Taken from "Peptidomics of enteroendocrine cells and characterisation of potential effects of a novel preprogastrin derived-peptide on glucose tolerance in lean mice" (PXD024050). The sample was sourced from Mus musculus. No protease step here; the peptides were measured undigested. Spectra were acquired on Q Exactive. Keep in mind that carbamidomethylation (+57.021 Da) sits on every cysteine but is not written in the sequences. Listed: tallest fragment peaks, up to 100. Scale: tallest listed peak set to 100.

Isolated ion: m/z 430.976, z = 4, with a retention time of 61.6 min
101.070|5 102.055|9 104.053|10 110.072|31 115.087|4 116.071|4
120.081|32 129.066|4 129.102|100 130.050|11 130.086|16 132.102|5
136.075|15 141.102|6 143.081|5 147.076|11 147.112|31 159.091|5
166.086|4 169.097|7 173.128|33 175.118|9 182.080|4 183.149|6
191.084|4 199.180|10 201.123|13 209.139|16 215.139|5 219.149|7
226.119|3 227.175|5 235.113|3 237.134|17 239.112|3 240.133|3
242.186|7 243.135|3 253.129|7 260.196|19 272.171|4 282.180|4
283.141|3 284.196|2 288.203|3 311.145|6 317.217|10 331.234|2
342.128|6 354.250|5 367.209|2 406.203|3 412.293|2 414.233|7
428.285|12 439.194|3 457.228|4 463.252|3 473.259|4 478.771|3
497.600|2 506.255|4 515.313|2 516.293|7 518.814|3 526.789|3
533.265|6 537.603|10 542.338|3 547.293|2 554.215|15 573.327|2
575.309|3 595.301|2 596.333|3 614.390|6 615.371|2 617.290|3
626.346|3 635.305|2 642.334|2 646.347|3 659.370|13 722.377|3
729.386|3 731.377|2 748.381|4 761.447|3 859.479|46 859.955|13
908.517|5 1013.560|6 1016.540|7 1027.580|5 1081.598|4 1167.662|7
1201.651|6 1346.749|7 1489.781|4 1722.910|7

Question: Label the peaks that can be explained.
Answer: 147.11 is y1 +K, 260.20 is y2 +L, 331.23 is y3 +A, 428.29 is y4 +P, 518.81 is y9²⁺, 1167.66 is y10 +M, 237.13 is b2 +HV, 439.19 is b4 +SD, 554.22 is b5 +D, 129.10 is y1-H2O, 130.09 is y1-NH3, 242.19 is y2-H2O, 209.14 is a2, 282.18 is PAL internal, 283.14 is NPA internal, 367.21 is KTH internal, 104.05 is imm(M), 110.07 is imm(H)

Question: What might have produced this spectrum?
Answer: HVSDDMKTHKNPALK
Estimated probability: 0.99
Other contenders: none

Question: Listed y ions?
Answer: y1, y2, y3, y4, y9 and y10.

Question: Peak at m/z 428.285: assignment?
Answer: What appears at m/z 428.285 is y4, namely the last 4 residues (PALK), charge 1+.

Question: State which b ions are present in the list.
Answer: b2, b4 and b5.